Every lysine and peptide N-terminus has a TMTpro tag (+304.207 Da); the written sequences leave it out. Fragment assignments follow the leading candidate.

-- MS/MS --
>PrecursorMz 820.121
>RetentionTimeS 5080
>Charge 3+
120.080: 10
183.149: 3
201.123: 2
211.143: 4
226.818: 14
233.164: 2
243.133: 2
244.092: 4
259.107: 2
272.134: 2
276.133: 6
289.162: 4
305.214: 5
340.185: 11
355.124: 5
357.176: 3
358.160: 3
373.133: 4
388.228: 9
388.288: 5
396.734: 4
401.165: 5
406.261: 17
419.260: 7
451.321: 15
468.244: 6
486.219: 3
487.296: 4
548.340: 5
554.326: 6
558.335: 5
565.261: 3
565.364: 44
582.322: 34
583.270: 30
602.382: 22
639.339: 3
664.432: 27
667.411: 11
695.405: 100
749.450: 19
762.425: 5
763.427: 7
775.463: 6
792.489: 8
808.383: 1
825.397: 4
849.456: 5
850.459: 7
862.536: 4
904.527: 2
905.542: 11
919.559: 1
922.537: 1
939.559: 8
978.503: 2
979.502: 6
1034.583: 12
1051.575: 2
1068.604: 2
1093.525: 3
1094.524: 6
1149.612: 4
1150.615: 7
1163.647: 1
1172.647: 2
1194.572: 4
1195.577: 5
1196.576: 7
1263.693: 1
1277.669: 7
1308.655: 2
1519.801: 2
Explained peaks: [(451.321, "y1 +K"), (565.364, "y2 +N"), (664.432, "y3 +V"), (792.489, "y4 +Q"), (939.559, "y5 +F"), (1068.604, "y6 +E"), (419.260, "b1 +N"), (582.322, "b2 +Y"), (695.405, "b3 +I"), (905.542, "b5 +PL"), (1034.583, "b6 +E"), (1277.669, "b8 +QD"), (1519.801, "b10 +LE"), (548.340, "y2-17"), (775.463, "y4-17"), (922.537, "y5-17"), (1051.575, "y6-17"), (554.326, "a2"), (667.411, "a3"), (183.149, "internal-IP-28"), (211.143, "internal-IP"), (243.133, "internal-LE"), (244.092, "internal-QD"), (276.133, "internal-FQ"), (340.185, "internal-PLE"), (355.124, "internal-EQD-18"), (357.176, "internal-QDL"), (358.160, "internal-DLE"), (373.133, "internal-EQD"), (468.244, "internal-PLEQ"), (486.219, "internal-LEQD"), (487.296, "internal-YIPL"), (583.270, "internal-PLEQD"), (120.080, "immonium F"), (305.214, "intact tag")]
Match: NYIPLEQDLEFQVNK - high
Bonds covered: 12 of 14
Protein: DNA-directed RNA polymerase subunit beta (rpoB, Q6MJ09)
Protein's organism: Bdellovibrio bacteriovorus
Precursor neutral mass: 2457.341 Da
Cleavage: one end was not made by the enzyme
Order taken from the database: P4-L5, Q7-D8

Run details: Proteins were cut into peptides with trypsin. The instrument in this experiment was Orbitrap Fusion Lumos.